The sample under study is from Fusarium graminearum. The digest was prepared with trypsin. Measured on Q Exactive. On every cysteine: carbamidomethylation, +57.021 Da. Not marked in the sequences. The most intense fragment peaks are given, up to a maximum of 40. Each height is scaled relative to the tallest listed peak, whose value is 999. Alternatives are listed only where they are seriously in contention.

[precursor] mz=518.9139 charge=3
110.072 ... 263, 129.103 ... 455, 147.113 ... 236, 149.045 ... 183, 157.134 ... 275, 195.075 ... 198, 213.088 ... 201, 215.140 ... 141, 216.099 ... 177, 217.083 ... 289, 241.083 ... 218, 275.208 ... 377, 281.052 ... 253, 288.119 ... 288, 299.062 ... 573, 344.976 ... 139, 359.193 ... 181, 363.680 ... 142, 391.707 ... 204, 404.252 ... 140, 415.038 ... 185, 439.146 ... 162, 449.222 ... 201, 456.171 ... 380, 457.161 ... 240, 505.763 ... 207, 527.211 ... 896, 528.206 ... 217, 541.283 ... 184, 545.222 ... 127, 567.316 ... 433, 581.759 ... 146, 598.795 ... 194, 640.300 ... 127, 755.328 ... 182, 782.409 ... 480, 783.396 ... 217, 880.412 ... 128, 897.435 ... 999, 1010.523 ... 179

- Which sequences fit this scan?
  QETDAIDSQYEKK [0.99]

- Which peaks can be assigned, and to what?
  147.113 = y1 +K, 275.208 = y2 +K, 404.252 = y3 +E, 567.316 = y4 +Y, 782.409 = y6 +SQ, 391.707 = y6^2+, 897.435 = y7 +D, 449.222 = y7^2+, 1010.523 = y8 +I, 505.763 = y8^2+, 541.283 = y9^2+ +A, 598.795 = y10^2+ +D, 545.222 = b5, 129.103 = y1-18, 880.412 = y7-17, 241.083 = b2-17, 456.171 = b4-18, 457.161 = b4-17, 527.211 = b5-18, 640.300 = b6-18, 755.328 = b7-18, 216.099 = int SQ, 217.083 = int TD, 288.119 = int TDA

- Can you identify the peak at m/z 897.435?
  The peak at m/z 897.435 belongs to y7, i.e. the last 7 residues (DSQYEKK), charge 1+.

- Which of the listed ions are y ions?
  y1, y2, y3, y4, y6, y7, y8, y9 and y10.

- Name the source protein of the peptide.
  Uncharacterized protein (FUG_LOCUS531, A0A2H3FL54, Gibberella zeae), residues 62 to 74.

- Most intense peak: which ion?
  At m/z 897.435: y7, corresponding to the last 7 residues (DSQYEKK), charge 1+.